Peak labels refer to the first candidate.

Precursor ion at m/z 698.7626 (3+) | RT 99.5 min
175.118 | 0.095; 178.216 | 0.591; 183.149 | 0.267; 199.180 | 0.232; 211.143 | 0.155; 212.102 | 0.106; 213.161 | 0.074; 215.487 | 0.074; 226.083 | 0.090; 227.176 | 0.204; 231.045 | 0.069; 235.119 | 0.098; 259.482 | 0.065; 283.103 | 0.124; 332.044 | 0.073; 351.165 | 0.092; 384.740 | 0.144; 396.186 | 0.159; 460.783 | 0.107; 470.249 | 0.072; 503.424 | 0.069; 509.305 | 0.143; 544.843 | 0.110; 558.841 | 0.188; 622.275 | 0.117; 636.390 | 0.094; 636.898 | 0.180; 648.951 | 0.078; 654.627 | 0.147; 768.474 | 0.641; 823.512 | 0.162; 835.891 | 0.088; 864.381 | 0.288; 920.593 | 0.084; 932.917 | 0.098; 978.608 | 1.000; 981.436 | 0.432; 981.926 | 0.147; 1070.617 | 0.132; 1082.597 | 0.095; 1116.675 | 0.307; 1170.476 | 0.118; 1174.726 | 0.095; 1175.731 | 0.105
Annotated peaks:
175.118 → y1
384.740 → y7++
460.783 → b8++
509.305 → b9++
558.841 → b10++
636.390 → y12++
768.474 → y7
823.512 → b7
978.608 → y9
1116.675 → b10
1174.726 → y11
1175.731 → y11 isotope
Rank 1: IKENKPLPPVPIPNLVGIR
How sure: very likely
Mods: none; Theoretical neutral mass: 2093.2725 Da; Mass error: -3.1 ppm; Intensity explained: 39%; Species: Homo sapiens; Neutral mass: 2093.266 Da; Order taken from the database: I1-L7, P11-I12, P13-I18

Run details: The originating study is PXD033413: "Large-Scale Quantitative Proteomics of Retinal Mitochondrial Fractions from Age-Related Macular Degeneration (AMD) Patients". Taxonomy: Homo sapiens. Sample conditions: material: retinal pigment epithelium, organelle-enriched fraction; clinical group: early AMD (Minnesota Grading System stage 2). Proteins were proteolysed with trypsin. The instrument used was Orbitrap Fusion Lumos.